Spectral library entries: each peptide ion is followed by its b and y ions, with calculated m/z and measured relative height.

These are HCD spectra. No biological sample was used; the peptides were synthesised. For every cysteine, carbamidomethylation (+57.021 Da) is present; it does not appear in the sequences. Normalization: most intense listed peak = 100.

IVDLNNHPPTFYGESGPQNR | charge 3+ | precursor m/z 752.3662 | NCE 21
175.119	2	y1
213.160	30	b2
257.640	4	y4(2+)
286.151	1	y5(2+)
289.162	2	y2
328.187	9	b3
329.667	5	y6(2+)
394.188	1	y7(2+)
417.220	1	y3
422.699	3	y8(2+)
441.271	3	b4
504.231	11	y9(2+)
514.273	13	y4
551.288	5	b10(2+)
555.314	2	b5
571.295	21	y5
577.765	3	y10(2+)
624.822	9	b11(2+)
658.327	24	y6
669.357	1	b6
676.815	1	y12(2+)
706.354	11	b12(2+)
725.341	10	y13(2+)
734.865	6	b13(2+)
787.369	7	y7
793.871	3	y14(2+)
799.386	10	b14(2+)
806.416	6	b7
842.902	9	b15(2+)
844.391	32	y8
850.892	5	y15(2+)
871.413	4	b16(2+)
907.914	15	y16(2+)
964.456	9	y17(2+)
983.968	1	b18(2+)
1007.454	11	y9
1021.969	100	y18(2+)
1071.504	11	y19(2+)
1101.569	3	b10
1154.522	2	y10
1248.637	6	b11
1411.700	3	b12
1449.676	1	y13
1468.722	1	b13
1597.765	1	b14

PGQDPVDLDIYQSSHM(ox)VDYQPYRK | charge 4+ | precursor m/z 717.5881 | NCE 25
147.113	6	y1
155.081	7	b2
282.169	19	y4(2+)
283.140	16	b3
398.167	86	b4
427.730	26	y6(2+)
485.243	4	y7(2+)
495.220	16	b5
552.260	10	y13(3+)
563.330	100	y4
594.288	23	b6
606.614	31	y14(3+)
608.295	11	y9(2+)
644.309	20	y15(3+)
676.824	14	y10(2+)
682.651	12	y16(3+)
709.315	64	b7
720.340	34	y11(2+)
720.346	34	y17(3+)
758.688	9	y18(3+)
763.856	54	y12(2+)
822.399	12	b8
824.062	84	y20(3+)
827.886	52	y13(2+)
854.452	26	y6
862.404	17	y21(3+)
900.399	12	b16(2+)
909.417	93	y14(2+)
937.426	67	b9
949.933	9	b17(2+)
965.959	24	y15(2+)
1007.447	42	b18(2+)
1023.473	25	y16(2+)
1050.510	36	b10
1080.015	9	y17(2+)
1137.528	22	y18(2+)

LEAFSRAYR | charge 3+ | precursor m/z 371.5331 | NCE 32
175.119	26	y1
243.134	9	b2
283.164	1	y4(2+)
314.171	1	b3
326.680	7	y5(2+)
338.182	5	y2
400.214	13	y6(2+)
409.219	14	y3
435.733	100	y7(2+)
500.254	72	y8(2+)
565.320	1	y4
652.353	1	y5
799.421	1	y6
870.458	1	y7

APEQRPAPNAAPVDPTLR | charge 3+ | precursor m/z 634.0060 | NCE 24
169.097	5	b2
175.119	1	y1
243.655	1	y4(2+)
288.203	1	y2
291.653	1	b5(2+)
298.140	2	b3
340.180	1	b6(2+)
350.703	1	y6(2+)
375.698	1	b7(2+)
399.229	62	y7(2+)
424.225	1	b8(2+)
426.198	2	b4
434.748	7	y8(2+)
470.267	1	y9(2+)
481.246	23	b9(2+)
486.303	28	y4
516.765	59	b10(2+)
552.283	70	b11(2+)
575.814	5	y11(2+)
582.299	3	b5
600.810	2	b12(2+)
601.330	9	y5
611.333	2	y12(2+)
650.344	2	b13(2+)
659.859	1	y13(2+)
679.352	2	b6
700.399	6	y6
707.857	9	b14(2+)
737.910	5	y14(2+)
750.389	7	b7
797.452	100	y7
801.939	4	y15(2+)
863.450	1	b17(2+)
866.460	10	y16(2+)
868.489	6	y8
914.987	1	y17(2+)
939.526	2	y9
961.485	2	b9
1032.522	6	b10
1053.569	1	y10
1103.559	22	b11